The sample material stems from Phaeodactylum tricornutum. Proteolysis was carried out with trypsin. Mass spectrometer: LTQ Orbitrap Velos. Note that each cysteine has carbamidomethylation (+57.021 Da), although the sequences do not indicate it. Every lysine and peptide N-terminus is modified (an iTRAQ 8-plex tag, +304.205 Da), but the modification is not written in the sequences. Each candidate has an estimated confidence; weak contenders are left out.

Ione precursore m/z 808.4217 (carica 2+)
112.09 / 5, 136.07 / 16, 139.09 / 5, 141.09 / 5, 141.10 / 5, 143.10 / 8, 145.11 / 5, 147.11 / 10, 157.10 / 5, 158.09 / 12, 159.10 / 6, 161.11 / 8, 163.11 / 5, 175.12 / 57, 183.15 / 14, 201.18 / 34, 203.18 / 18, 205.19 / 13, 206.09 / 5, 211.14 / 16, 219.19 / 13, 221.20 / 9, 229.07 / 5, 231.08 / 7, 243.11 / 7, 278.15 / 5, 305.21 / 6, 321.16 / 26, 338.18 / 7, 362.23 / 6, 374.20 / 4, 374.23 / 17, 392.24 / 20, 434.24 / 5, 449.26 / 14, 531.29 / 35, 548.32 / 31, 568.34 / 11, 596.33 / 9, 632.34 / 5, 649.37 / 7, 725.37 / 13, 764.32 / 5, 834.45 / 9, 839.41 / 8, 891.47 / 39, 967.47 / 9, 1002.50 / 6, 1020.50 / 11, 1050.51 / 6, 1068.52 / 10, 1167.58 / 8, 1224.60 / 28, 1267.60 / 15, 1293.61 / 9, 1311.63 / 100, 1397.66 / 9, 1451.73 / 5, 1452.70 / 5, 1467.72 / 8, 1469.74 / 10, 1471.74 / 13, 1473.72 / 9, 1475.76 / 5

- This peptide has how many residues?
  Its length is 12 residues.

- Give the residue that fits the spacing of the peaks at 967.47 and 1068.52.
  Gap 101.05: threonine (T), residue mass 101.05.

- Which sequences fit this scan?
  SGFEGGQTPLYR [0.99]

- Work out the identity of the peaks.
  m/z 112.09: immonium R-NH3
m/z 136.07: immonium Y
m/z 158.09: y1-NH3
m/z 175.12: y1
m/z 183.15: internal PL-CO
m/z 211.14: internal PL
m/z 243.11: internal GGQ
m/z 305.21: whole tag
m/z 321.16: y2-NH3
m/z 338.18: y2
m/z 392.24: b1
m/z 434.24: y3-NH3
m/z 449.26: b2
m/z 531.29: y4-NH3
m/z 548.32: y4
m/z 568.34: a3
m/z 596.33: b3
m/z 632.34: y5-NH3
m/z 649.37: y5
m/z 725.37: b4
m/z 834.45: y7
m/z 839.41: b6
m/z 891.47: y8
m/z 967.47: b7
m/z 1002.50: y9-H2O
m/z 1020.50: y9
m/z 1050.51: b8-H2O
m/z 1068.52: b8
m/z 1167.58: y10
m/z 1224.60: y11

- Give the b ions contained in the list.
  b1, b2, b3, b4, b6, b7 and b8.

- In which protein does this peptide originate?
  Large ribosomal subunit protein uL15/eL18 domain-containing protein (PTTT1_LOCUS48190, A0A8J9X6P0), residues 50 to 61.

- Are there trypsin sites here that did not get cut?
  No missed cleavages.